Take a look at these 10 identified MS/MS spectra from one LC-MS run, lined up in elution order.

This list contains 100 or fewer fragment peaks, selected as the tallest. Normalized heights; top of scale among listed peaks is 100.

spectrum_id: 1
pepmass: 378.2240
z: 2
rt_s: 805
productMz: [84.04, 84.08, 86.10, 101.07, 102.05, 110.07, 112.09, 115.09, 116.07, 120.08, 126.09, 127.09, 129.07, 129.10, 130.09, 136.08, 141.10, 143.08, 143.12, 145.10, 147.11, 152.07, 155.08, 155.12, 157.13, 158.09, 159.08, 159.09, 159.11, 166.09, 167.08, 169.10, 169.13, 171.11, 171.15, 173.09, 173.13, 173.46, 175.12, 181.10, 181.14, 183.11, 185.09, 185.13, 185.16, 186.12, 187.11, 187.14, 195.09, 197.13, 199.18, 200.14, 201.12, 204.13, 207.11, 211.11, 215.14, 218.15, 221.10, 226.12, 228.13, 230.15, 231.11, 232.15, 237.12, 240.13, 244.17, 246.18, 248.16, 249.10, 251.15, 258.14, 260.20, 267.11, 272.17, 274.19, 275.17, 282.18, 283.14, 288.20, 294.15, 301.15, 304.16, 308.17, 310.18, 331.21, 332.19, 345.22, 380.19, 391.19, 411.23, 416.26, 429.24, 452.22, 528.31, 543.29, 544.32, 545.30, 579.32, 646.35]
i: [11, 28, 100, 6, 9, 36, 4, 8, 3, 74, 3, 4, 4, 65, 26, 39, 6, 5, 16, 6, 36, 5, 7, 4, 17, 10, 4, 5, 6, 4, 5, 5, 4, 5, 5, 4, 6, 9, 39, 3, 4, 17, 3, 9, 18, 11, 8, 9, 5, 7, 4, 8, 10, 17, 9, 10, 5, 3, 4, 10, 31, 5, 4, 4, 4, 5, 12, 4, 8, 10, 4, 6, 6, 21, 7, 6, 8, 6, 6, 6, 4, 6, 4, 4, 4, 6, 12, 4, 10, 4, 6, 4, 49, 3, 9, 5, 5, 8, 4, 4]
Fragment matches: y1 +K at 147.11, y2 +G at 204.13, y3 +A at 275.17, y4 +G at 332.19, y5 +P at 429.24, y6 +V at 528.31, b2 +LN at 228.13, y1-H2O at 129.10, y1-NH3 at 130.09, y2-H2O at 186.12, y2-NH3 at 187.11, y3-NH3 at 258.14, b2-NH3 at 211.11, b3-NH3 at 310.18, a2 at 200.14, int(PGA) at 226.12, int(PGAG) at 283.14, K-NH3 immonium at 84.08, L/I immonium at 86.10
Putative IDs:
#1 LNVPGAGK - 99%

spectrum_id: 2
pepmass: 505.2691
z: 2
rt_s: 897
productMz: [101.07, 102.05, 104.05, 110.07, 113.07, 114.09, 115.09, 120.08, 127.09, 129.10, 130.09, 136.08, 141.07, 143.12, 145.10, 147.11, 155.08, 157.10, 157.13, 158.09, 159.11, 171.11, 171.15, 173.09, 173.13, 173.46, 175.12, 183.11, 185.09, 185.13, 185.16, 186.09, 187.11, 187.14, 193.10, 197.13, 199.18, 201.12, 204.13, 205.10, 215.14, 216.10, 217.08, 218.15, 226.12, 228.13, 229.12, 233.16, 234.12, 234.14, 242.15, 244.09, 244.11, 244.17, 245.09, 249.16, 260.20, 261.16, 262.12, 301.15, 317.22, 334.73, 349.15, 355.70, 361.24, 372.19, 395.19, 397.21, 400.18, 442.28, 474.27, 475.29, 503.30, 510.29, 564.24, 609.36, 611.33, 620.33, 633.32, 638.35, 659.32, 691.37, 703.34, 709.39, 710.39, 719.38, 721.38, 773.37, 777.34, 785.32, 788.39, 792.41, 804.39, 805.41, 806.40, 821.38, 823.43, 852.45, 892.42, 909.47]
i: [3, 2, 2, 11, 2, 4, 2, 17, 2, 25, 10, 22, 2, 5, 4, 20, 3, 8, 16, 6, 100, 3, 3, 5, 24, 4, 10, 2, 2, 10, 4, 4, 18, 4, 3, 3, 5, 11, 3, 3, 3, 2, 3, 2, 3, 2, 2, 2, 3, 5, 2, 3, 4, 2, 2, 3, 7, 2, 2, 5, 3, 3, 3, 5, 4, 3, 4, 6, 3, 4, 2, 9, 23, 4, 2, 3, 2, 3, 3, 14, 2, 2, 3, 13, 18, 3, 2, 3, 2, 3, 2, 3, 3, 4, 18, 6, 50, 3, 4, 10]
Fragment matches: y1 +K at 147.11, y2 +L at 260.20, y3 +T at 361.24, y4 +N at 475.29, y5 +Y at 638.35, y6 +A at 709.39, y7 +N at 823.43, b2 +SV at 187.11, b3 +N at 301.15, b4 +A at 372.19, y1-H2O at 129.10, y1-NH3 at 130.09, y6-H2O at 691.37, y7-H2O at 805.41, y7-NH3 at 806.40, a2 at 159.11, int(NA-CO) at 158.09, int(NA) at 186.09, int(TL-CO) at 187.14, int(TL-H2O) at 197.13, int(TL) at 215.14, int(NT) at 216.10, int(NAY) at 349.15, Y immonium at 136.08
Putative IDs:
#1 SVNAYNTLK - 99%

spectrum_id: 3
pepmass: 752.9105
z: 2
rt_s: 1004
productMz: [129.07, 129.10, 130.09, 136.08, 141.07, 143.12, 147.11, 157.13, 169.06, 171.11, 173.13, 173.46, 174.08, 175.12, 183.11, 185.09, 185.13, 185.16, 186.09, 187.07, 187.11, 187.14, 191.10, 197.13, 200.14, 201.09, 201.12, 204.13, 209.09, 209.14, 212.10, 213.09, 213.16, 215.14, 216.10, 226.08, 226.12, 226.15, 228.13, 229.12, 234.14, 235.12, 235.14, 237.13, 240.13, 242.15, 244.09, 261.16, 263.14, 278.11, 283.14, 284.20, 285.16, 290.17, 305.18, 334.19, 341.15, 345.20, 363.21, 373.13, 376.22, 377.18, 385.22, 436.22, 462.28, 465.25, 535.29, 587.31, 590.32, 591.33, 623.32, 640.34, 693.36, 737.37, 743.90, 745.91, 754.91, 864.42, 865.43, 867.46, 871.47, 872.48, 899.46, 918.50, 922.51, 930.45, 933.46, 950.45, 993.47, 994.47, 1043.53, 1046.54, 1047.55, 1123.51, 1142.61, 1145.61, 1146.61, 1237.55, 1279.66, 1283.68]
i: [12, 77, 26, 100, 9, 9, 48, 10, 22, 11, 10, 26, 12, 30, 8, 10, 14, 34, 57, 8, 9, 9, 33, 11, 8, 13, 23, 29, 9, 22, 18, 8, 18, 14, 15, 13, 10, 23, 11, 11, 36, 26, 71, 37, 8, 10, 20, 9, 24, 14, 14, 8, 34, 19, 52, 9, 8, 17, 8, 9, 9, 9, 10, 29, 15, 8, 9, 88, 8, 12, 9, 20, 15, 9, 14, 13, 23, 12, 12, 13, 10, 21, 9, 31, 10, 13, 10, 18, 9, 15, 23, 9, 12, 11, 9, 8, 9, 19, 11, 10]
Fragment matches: y1 +K at 147.11, y2 +S at 234.14, y3 +A at 305.18, y4 +A at 376.22, y6 +PN at 587.31, y9 +DID at 930.45, y10 +L at 1043.53, y11 +V at 1142.61, y12 +H at 1279.66, y12^2 at 640.34, b2 +KP at 226.15, b3 +H at 363.21, b4 +V at 462.28, b8 at 918.50, y1-H2O at 129.10, y1-NH3 at 130.09, b3-H2O at 345.20, prec-H2O^2 at 743.90, int(PNA) at 283.14, int(PHV) at 334.19, int(HVLD) at 465.25
Putative IDs:
#1 KPHVLDIDPNAASK - 99%

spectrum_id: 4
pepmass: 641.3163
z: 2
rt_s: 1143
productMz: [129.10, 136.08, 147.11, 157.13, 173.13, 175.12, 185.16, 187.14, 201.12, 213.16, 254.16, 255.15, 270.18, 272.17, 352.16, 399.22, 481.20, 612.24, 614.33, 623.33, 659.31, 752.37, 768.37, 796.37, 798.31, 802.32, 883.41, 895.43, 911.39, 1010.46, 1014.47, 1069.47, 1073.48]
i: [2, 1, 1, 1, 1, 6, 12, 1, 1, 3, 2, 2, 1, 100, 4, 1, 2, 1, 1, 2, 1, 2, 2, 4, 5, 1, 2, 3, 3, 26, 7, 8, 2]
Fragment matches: y1 +R at 175.12, y2 +P at 272.17, y5 +HVD at 623.33, y6 +E at 752.37, y7 +M at 883.41, y9 +GE at 1069.47, b2 +VI at 213.16, b3 +G at 270.18, b4 +E at 399.22, b6 +ME at 659.31, b7 +H at 796.37, b8 +V at 895.43, b9 +D at 1010.46, y2-H2O at 254.16, y2-NH3 at 255.15, a2 at 185.16, a7 at 768.37, int(HVD) at 352.16, int(EHVD) at 481.20
Putative IDs:
#1 VIGEMEHVDPR - 99%

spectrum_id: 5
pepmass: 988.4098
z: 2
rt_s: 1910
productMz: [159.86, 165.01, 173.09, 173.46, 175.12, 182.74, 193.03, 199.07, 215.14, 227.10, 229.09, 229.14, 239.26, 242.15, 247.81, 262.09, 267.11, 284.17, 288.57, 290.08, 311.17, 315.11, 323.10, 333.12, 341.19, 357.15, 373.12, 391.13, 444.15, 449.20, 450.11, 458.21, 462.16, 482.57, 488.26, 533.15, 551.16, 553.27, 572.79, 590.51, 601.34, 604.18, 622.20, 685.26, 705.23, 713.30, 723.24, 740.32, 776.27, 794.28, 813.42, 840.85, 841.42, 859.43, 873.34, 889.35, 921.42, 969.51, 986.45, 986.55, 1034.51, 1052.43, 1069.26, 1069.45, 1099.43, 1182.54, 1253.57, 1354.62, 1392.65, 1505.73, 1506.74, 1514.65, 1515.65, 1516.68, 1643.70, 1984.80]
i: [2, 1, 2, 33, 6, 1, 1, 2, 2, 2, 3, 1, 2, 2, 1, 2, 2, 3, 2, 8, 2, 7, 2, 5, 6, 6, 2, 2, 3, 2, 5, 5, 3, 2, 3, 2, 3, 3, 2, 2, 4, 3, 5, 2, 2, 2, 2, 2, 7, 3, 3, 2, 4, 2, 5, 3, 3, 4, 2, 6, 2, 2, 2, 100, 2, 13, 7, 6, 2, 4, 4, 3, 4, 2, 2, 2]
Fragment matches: y1 +R at 175.12, y5 at 553.27, y6 +C[+57.0215] at 713.30, y7 +C[+57.0215] at 873.34, y9 +PV at 1069.45, y10 +I at 1182.54, y11 +A at 1253.57, y12 +T at 1354.62, y13 +C[+57.0215] at 1514.65, y14 +E at 1643.70, b2 +AT at 173.09, b3 +C[+57.0215] at 333.12, b4 +E at 462.16, b5 +C[+57.0215] at 622.20, b6 +T at 723.24, b7 +A at 794.28, y9-NH3 at 1052.43, b3-H2O at 315.11, b4-H2O at 444.15, b5-H2O at 604.18, b6-H2O at 705.23, b7-H2O at 776.27, b8-H2O at 889.35, int(TC[+57.0215]) at 262.09, int(C[+57.0215]E) at 290.08, int(TC[+57.0215]E-H2O) at 373.12, int(TC[+57.0215]E) at 391.13, int(C[+57.0215]EC[+57.0215]) at 450.11, int(TC[+57.0215]EC[+57.0215]) at 551.16, y13 M+1 at 1515.65
Putative IDs:
#1 ATC[+57.0215]EC[+57.0215]TAIPVC[+57.0215]C[+57.0215]GSAYR - 99%

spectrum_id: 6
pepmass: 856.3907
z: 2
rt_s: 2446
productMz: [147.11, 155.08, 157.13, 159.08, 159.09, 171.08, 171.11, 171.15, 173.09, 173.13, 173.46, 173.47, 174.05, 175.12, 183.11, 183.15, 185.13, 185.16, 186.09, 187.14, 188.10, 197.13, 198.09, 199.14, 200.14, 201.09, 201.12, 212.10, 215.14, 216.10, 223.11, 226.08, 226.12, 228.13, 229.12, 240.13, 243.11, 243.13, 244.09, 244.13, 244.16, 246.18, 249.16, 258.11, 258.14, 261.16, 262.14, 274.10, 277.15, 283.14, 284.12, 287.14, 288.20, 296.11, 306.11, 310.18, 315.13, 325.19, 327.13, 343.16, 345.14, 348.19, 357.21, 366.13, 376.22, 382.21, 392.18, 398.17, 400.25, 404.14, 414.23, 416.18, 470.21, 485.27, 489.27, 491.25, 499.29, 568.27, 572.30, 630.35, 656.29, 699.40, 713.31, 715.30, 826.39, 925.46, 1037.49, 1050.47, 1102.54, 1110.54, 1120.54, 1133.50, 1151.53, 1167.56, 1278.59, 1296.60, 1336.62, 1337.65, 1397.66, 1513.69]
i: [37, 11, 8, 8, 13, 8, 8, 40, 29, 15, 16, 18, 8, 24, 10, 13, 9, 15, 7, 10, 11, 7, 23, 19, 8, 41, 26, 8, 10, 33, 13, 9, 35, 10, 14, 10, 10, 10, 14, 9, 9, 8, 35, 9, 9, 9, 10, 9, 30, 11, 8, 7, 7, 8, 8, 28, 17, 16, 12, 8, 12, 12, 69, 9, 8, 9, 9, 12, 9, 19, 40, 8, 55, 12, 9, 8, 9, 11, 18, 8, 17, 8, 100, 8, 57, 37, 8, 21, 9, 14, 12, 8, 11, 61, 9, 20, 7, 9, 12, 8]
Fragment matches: y1 +K at 147.11, y2 +Y at 310.18, y3 +C[+57.0215] at 470.21, y4 +W at 656.29, y5 +G at 713.31, y6 +I at 826.39, y7 +V at 925.46, y9 +GQ at 1110.54, y10 +G at 1167.56, y11 +E at 1296.60, y12 +T at 1397.66, b2 +AE at 201.09, b3 +N at 315.13, b4 +T at 416.18, y11-H2O at 1278.59, b4-H2O at 398.17, a2 at 173.09, a3 at 287.14, int(EGG-H2O) at 226.08, int(GGQ) at 243.11, int(EGG) at 244.09, int(ENT-H2O) at 327.13, int(ENT) at 345.14, int(GWC[+57.0215]) at 404.14, W immonium at 159.09
Putative IDs:
#1 AENTEGGQVIGWC[+57.0215]YK - 99%

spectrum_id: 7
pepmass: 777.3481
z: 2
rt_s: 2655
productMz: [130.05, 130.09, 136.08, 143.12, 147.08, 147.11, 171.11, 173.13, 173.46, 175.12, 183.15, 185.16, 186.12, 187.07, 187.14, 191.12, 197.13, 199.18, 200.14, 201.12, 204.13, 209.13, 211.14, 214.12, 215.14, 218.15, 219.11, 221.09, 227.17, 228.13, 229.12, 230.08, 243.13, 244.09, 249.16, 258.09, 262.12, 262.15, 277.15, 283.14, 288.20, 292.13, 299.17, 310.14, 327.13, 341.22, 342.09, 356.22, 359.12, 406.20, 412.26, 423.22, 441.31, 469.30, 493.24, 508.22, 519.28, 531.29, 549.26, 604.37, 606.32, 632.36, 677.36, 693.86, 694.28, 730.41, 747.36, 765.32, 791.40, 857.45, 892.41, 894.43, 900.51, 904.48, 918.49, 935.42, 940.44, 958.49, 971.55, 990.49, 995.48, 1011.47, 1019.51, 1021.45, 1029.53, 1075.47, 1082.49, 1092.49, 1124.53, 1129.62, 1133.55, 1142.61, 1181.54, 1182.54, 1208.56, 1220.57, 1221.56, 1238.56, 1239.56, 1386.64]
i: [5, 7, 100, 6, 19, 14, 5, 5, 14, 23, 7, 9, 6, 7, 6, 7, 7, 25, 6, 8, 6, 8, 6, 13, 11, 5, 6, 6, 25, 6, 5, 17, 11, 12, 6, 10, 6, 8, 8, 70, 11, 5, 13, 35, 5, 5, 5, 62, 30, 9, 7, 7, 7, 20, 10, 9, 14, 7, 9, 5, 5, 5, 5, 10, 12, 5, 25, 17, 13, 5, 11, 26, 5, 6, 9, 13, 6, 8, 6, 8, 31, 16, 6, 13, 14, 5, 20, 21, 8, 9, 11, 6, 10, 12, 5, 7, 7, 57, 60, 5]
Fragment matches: y1 +K at 147.11, y2 +G at 204.13, y5 +SGC[+57.0215] at 508.22, y7 +GE at 694.28, y8 +A at 765.32, y10 +GI at 935.42, y11 +F at 1082.49, b2 +DN at 230.08, b3 +E at 359.12, y1-NH3 at 130.09, y2-H2O at 186.12, b3-NH3 at 342.09
Putative IDs:
#1 DNEIFGIAGESGC[+57.0215]GK - 90%

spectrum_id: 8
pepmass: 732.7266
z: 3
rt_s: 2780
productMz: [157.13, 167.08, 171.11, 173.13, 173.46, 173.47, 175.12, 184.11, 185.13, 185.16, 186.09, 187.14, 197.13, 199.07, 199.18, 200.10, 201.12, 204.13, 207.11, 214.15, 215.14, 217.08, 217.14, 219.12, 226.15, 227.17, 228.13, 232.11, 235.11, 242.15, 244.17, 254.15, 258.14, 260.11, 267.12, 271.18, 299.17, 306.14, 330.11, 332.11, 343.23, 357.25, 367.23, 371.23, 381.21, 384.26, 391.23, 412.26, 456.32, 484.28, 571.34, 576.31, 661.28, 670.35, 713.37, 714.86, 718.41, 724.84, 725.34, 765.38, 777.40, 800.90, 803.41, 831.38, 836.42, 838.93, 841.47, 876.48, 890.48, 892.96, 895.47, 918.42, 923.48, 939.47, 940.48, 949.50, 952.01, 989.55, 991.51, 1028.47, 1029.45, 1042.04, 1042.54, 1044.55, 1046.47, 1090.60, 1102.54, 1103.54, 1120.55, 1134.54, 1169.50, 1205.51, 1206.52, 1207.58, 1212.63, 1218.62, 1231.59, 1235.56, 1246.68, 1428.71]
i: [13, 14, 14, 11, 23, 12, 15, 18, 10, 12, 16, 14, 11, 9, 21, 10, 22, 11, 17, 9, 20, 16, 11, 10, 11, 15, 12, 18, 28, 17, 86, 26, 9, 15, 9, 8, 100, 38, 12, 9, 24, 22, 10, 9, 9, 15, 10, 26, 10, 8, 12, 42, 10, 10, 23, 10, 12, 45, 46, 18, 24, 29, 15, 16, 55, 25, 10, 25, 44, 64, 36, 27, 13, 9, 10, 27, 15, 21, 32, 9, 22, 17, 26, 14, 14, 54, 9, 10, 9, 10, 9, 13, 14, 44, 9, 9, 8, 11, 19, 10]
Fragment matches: y2 +GK at 204.13, y5 +PFQ at 576.31, y6 +H at 713.37, y7 +K at 841.47, y10 +EEL at 1212.63, y12 +SE at 1428.71, y12^2 at 714.86, y13^2 +T at 765.38, y14^2 +A at 800.90, y15^2 +A at 836.42, y16^2 +L at 892.96, y17^2 +I at 949.50, y19^2 +GQ at 1042.04, b2 +IG at 171.11, b3 +Q at 299.17, b4 +I at 412.26, a3 at 271.18, a4 at 384.26, int(ELK) at 371.23, y19^2 M+1 at 1042.54
Putative IDs:
#1 IGQILAATSEEELKHPFQGK - 99%

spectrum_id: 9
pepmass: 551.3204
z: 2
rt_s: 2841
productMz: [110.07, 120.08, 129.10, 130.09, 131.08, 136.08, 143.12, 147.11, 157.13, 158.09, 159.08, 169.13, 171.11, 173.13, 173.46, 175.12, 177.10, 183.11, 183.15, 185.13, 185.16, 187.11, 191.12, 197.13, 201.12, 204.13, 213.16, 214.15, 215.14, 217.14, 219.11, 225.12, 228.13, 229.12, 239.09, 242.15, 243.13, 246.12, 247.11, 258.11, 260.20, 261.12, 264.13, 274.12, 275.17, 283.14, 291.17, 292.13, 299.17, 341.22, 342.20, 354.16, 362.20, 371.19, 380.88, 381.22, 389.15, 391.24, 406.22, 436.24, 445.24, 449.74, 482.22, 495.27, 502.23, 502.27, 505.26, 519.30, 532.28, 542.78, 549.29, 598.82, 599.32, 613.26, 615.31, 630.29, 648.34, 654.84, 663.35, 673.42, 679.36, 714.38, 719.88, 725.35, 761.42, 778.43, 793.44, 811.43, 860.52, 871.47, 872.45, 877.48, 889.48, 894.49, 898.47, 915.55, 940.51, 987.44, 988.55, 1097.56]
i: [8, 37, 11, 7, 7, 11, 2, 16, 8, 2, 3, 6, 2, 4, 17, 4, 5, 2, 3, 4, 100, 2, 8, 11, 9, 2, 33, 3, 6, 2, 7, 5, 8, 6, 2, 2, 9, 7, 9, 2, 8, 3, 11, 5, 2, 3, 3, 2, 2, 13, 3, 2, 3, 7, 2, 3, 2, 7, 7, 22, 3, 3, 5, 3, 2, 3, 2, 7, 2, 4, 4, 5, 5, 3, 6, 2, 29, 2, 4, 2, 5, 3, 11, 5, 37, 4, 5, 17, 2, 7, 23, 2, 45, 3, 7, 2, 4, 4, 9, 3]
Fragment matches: y1 +K at 147.11, y2 +L at 260.20, y3 +M at 391.24, y4 +Q at 519.30, y5 +E at 648.34, y6 +I at 761.42, y6^2 at 381.22, y7 +Q at 889.48, y7^2 at 445.24, y8 +V at 988.55, b2 +IV at 213.16, b3 +Q at 341.22, y1-H2O at 129.10, y1-NH3 at 130.09, y4-NH3 at 502.27, y7-H2O at 871.47, y7-NH3 at 872.45, y7-H2O^2 at 436.24, a2 at 185.16, int(QI-CO) at 214.15, int(IE-CO) at 215.14, int(IE-H2O) at 225.12, int(VQ) at 228.13, int(QI) at 242.15, int(IE) at 243.13, int(EQ) at 258.11, int(QIE) at 371.19, int(EQM) at 389.15, int(IEQM) at 502.23
Putative IDs:
#1 IVQIEQMLK - 99%

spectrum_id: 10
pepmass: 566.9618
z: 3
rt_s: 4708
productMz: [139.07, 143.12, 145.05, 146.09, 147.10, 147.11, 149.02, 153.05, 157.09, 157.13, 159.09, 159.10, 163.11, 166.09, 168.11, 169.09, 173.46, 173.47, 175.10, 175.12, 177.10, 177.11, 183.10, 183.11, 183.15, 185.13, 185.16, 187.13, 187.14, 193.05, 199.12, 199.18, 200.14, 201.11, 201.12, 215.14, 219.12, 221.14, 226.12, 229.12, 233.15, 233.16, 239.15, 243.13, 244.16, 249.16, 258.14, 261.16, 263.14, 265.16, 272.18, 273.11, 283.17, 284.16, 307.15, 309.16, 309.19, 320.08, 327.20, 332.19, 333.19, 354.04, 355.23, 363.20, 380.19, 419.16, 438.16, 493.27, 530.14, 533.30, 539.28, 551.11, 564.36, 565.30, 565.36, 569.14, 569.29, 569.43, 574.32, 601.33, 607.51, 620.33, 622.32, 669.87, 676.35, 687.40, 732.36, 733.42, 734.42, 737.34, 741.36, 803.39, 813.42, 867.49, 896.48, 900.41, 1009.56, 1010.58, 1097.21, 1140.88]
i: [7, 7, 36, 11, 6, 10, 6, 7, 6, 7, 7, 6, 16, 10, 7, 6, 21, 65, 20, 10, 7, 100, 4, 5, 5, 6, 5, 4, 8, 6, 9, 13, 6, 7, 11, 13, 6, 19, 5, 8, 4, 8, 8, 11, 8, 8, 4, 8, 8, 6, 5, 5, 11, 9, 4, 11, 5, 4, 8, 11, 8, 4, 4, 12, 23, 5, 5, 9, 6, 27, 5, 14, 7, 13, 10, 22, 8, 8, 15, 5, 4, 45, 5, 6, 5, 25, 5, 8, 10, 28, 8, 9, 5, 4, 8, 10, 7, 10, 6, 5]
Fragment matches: y1 +R at 175.12, y3 +TS at 363.20, y5 +GI at 533.30, y6 +S at 620.33, y7 +L at 733.42, y8 +Y at 896.48, b6 at 601.33, b7 +M at 732.36, b8 +A at 803.39, b3-H2O at 284.16
Putative IDs:
#1 TSLVEAMAYLSGITSR - 90%

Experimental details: Proteins were subjected to digestion with trypsin. Spectra from Orbitrap Fusion, fragmentation method HCD.